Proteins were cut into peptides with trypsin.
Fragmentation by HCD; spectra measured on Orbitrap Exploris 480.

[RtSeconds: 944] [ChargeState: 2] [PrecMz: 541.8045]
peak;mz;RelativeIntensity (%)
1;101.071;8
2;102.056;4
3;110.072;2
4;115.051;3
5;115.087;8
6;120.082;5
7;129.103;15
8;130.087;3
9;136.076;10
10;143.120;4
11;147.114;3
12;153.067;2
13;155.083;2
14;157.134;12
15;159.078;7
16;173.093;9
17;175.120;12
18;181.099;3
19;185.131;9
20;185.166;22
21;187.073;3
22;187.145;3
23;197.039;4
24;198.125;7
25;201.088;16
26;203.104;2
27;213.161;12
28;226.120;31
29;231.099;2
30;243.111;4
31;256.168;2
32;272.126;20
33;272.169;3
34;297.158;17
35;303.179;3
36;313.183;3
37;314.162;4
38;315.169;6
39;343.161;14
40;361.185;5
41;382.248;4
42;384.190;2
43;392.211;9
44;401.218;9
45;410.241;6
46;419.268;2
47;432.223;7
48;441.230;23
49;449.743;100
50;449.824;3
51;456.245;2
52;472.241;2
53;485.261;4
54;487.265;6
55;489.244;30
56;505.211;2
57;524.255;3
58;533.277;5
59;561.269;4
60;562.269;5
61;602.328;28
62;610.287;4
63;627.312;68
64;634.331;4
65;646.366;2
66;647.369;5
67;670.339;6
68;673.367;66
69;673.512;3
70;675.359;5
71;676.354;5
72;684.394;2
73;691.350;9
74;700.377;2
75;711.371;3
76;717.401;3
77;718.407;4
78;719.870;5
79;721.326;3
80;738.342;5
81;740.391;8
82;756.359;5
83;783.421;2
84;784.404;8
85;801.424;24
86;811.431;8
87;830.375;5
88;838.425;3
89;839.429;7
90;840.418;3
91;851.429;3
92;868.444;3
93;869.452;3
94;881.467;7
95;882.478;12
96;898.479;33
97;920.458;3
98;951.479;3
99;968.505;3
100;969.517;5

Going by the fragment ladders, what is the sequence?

The precursor's neutral mass is 1081.594 Da, given m/z 541.8045 and charge 2+.

From the C-terminus, the y series, with water plus one proton (19.018) as its origin:
y1 175.120: +156.102 = R
y ion 361.185: +186.065 = a gap that could be W, or A + D, or E + G
y ion 432.223: +71.038 = A
y ion 489.244: +57.021 = G
y ion 602.328: +113.084 = L/I
y ion 673.367: +71.039 = A
y ion 801.424: +128.057 = Q
y ion 898.479: +97.055 = P
y ion 969.517: +71.038 = A
What is left from the last y ion to MH+: 113.08 = L/I

The b-ion series, read from the N-terminus, with a start of 1.007 (one proton):
b2 185.131: +184.124 = a gap that could be A + L/I
b4 410.241: +225.110 = a gap that could be P + Q

Putting the steps together: LAPQALGA<gap 186.065>R. This is not a full sequence. Read L as L or I.

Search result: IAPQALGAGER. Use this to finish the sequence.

Gap 186.065 -> GE (186.064)
Calculated mass 1081.588 Da; observed 1081.594 Da.

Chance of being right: 99%
Peaks accounted for: imm(Q) at 101.07, imm(E) at 102.06, a2 at 157.13, internal GE-28 at 159.08, y1 at 175.12, b2 at 185.13, internal GE at 187.07, internal PQ-28 at 198.13, internal PQ at 226.12, internal APQ at 297.16, y3 at 361.19, a4 at 382.25, y8-18^2+ at 392.21, y8^2+ at 401.22, b4 at 410.24, y4 at 432.22, y9-17^2+ at 441.23, y9^2+ at 449.74, y10^2+ at 485.26, y5 at 489.24, y6 at 602.33, y7 at 673.37, y8-18 at 783.42, y8-17 at 784.40, y8 at 801.42, y9 at 898.48, y10 at 969.52
Further peaks fit a co-eluting peptide: AEAAIPEPER [z=2] - b2 at 201.09, b3 at 272.13, b4 at 343.16, b5 at 456.25, y5 at 627.31, y7 at 811.43, y8 at 882.48